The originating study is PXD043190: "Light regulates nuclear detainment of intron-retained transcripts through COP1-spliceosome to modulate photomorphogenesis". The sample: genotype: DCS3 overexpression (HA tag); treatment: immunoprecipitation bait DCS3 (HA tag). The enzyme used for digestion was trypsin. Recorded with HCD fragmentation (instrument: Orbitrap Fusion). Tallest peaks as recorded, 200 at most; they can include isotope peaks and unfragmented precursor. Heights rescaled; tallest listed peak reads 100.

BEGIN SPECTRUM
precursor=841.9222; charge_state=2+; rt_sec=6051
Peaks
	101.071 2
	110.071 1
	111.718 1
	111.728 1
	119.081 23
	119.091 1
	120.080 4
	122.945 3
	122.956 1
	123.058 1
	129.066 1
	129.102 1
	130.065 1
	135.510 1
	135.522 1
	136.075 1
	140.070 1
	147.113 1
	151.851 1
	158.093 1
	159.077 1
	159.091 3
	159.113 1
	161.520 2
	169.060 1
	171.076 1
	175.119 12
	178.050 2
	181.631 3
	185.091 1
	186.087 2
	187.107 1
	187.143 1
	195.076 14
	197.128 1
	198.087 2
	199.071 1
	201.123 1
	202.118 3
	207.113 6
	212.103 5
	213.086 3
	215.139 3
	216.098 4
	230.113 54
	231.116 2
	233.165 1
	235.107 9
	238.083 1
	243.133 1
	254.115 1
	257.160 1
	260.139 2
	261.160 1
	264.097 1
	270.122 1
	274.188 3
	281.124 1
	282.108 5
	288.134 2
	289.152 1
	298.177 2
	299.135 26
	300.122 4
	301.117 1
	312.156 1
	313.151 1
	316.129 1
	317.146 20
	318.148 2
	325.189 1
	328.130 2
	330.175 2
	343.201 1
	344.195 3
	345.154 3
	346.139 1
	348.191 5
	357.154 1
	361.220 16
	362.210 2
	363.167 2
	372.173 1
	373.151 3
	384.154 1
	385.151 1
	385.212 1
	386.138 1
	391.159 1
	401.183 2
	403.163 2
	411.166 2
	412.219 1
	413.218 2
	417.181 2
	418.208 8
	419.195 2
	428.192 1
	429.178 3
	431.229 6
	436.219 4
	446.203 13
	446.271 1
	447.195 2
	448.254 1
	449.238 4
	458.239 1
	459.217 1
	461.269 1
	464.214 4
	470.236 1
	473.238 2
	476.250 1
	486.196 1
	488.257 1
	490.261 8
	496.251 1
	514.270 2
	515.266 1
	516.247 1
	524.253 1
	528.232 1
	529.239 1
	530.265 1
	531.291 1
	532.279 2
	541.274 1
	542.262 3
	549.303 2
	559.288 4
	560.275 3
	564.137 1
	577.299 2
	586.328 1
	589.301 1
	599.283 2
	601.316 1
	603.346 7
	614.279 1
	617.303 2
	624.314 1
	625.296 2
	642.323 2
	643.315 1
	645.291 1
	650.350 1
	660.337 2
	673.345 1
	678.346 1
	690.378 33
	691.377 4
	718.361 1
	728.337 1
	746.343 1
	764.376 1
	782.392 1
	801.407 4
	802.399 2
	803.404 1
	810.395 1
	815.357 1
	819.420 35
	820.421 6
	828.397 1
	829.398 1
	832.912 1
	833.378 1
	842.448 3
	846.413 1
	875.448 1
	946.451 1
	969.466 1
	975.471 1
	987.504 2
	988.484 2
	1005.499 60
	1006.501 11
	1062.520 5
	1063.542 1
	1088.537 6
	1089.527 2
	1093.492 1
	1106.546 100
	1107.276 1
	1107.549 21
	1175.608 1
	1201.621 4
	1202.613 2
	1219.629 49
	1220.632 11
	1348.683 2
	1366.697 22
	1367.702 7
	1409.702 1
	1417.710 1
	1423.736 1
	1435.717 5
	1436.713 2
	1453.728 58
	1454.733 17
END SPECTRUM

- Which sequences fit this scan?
  TQSFLTWESLESVR (0.99)

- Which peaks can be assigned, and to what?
  101.071 -> Q immonium | 120.080 -> F immonium | 158.093 -> y1-17 | 159.091 -> W immonium | 159.113 -> SV-28 internal | 175.119 -> y1 | 187.107 -> SV internal | 187.143 -> LT-28 internal | 197.128 -> LT-18 internal | 198.087 -> QS-18 internal | 201.123 -> SL internal | 202.118 -> a2 | 207.113 -> SF-28 internal | 212.103 -> b2-18 | 213.086 -> b2-17 | 215.139 -> LT internal | 216.098 -> QS internal | 230.113 -> b2 | 231.116 -> b2 13C | 233.165 -> FL-28 internal | 235.107 -> SF internal | 243.133 -> LE internal | 257.160 -> y2-17 | 260.139 -> TW-28 internal | 261.160 -> FL internal | 270.122 -> TW-18 internal | 274.188 -> y2 | 288.134 -> TW internal | 289.152 -> a3 | 299.135 -> b3-18 | 300.122 -> b3-17 | 316.129 -> WE internal | 317.146 -> b3 | 318.148 -> b3 13C | 344.195 -> y3-17 | 345.154 -> QSF-18 internal | 348.191 -> SFL internal | 361.220 -> y3 | 362.210 -> FLT internal | 363.167 -> QSF internal | 385.151 -> WES-18 internal | 403.163 -> WES internal | 436.219 -> a4 | 446.203 -> b4-18 | 449.238 -> SFLT internal | 464.214 -> b4 | 473.238 -> y4-17 | 476.250 -> QSFL internal | 490.261 -> y4 | 516.247 -> WESL internal | 549.303 -> a5 | 559.288 -> b5-18 | 560.275 -> b5-17 | 577.299 -> b5 | 601.316 -> y10-18(2+) | 603.346 -> y5 | 650.350 -> a6 | 660.337 -> b6-18 | 673.345 -> y6-17 | 678.346 -> b6 | 690.378 -> y6 | 691.377 -> y6 13C | 718.361 -> y12-18(2+) | 782.392 -> y13-18(2+) | 801.407 -> y7-18 | 802.399 -> y7-17 | 803.404 -> y7-17 13C | 819.420 -> y7 | 820.421 -> y7 13C | 832.912 -> prec-18(2+) | 846.413 -> b7-18 | 1005.499 -> y8 | 1006.501 -> y8 13C | 1088.537 -> y9-18 | 1089.527 -> y9-17 | 1106.546 -> y9 | 1107.549 -> y9 13C | 1201.621 -> y10-18 | 1219.629 -> y10 | 1220.632 -> y10 13C | 1348.683 -> y11-18 | 1366.697 -> y11 | 1367.702 -> y11 13C | 1435.717 -> y12-18 | 1436.713 -> y12-18 13C | 1453.728 -> y12 | 1454.733 -> y12 13C